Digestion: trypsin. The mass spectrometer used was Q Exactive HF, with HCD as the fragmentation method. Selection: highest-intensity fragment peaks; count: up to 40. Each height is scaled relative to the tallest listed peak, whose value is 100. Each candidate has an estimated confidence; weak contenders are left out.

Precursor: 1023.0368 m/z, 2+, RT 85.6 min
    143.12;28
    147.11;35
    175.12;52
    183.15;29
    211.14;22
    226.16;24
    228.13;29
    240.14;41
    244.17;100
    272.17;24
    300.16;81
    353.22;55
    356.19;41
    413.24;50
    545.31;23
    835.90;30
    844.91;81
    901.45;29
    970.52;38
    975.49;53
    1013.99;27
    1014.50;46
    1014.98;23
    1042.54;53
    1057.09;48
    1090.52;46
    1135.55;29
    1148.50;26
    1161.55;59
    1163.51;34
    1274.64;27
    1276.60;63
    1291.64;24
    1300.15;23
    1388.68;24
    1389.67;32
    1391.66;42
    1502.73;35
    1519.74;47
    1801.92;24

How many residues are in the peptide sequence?
The peptide has 17 residues.

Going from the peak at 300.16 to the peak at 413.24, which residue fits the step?
The separation is 113.08, consistent with leucine or isoleucine (L/I) at residue mass 113.08.

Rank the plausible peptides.
EGILIKDFLDEHYDIPK
Reliability: 99%

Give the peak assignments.
| m/z | ion |
|---|---|
| 147.11 | y1 |
| 226.16 | y2-18 |
| 244.17 | y2 |
| 300.16 | b3 |
| 413.24 | b4 |
| 835.90 | b14-18^2 |
| 844.91 | b14^2 |
| 901.45 | y7 |
| 1391.66 | y11 |
| 1502.73 | y12-17 |
| 1519.74 | y12 |
| 1801.92 | b15 |

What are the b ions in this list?
b3, b4, b14 and b15.